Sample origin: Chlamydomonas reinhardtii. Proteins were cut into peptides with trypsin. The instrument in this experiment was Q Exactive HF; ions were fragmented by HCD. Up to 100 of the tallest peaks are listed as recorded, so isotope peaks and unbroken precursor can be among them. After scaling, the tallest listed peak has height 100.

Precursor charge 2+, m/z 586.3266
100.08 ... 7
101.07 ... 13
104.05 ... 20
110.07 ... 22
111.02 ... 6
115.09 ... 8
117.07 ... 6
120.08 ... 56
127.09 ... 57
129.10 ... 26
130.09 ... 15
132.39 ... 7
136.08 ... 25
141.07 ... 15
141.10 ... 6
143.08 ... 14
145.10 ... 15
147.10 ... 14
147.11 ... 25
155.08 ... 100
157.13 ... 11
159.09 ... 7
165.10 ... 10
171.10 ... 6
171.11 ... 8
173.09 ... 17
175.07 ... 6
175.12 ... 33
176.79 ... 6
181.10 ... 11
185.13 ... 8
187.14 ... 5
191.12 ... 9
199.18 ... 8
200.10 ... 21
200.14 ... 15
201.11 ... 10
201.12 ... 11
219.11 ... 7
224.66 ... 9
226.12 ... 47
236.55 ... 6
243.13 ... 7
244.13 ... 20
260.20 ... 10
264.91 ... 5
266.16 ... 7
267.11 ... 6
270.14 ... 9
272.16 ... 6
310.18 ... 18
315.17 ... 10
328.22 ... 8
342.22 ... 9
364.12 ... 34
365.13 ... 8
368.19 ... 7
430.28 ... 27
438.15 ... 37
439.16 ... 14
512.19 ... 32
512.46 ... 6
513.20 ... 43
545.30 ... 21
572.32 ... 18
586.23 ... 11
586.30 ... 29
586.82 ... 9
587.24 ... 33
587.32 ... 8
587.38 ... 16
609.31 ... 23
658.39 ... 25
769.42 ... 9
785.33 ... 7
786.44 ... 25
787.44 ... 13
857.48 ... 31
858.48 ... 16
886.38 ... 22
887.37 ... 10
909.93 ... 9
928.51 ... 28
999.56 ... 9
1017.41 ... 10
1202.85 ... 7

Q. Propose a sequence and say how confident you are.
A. {"ATAAAQLDAAIR": "99%"}

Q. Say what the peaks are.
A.
155.08: b(2)-H2O
226.12: b(3)-H2O
175.12: y(1)
857.48: y(8)
928.51: y(9)
430.28: y(4)
786.44: y(7)
658.39: y(6)
545.30: y(5)
244.13: b(3)
173.09: b(2)
858.48: y(8)+i
145.10: a(2)
101.07: immonium Q
787.44: y(7)+i
315.17: b(4)
999.56: y(10)
342.22: y(3)-NH3
769.42: y(7)-NH3
368.19: b(5)-H2O

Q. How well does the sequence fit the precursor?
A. By calculation the m/z is 586.3251, which means an error of +2.5 ppm.

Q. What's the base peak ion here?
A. m/z 155.08 represents b(2)-H2O, namely the first 2 residues (AT), charge 1+ after loss of water.